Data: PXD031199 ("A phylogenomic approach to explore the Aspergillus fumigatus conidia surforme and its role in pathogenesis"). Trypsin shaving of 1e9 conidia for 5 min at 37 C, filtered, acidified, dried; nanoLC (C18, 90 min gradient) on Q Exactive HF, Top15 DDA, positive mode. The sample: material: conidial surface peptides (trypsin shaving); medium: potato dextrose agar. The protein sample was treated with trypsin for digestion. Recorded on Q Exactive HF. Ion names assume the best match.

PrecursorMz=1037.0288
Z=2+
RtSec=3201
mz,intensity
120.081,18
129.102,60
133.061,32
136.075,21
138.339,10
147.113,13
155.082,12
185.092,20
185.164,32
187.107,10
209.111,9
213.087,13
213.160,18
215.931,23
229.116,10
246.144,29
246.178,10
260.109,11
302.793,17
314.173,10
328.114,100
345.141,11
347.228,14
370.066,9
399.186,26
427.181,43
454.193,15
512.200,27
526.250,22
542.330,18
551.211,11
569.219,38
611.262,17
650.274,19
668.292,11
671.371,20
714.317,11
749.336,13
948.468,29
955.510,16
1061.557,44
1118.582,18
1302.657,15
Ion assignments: {"y1": 133.061, "imm(Y)": 136.075, "y2-NH3": 229.116, "y2": 246.144, "int DVV": 314.173, "int PDD": 328.114, "int PDDV": 427.181, "int PSPDD": 512.200, "int PDDVV": 526.250, "b6": 542.330, "int PSPDDV": 611.262, "b7": 671.371, "b9": 948.468, "b10": 1061.557, "b11": 1118.582, "b13": 1302.657}
Plausible peptides:
- LGSKGVEYNIGPSPDDVVIN (high)
PTMs: none
Formula: C91H145N23O32
Share of listed intensity explained: 49%
Bonds covered: 8 of 19
Precursor neutral mass: 2072.043 Da
Peptide ends: one end was not made by the enzyme
Order not fixed by the main ion series: L1-V6, Y8-N9, P12-S13, P14-V18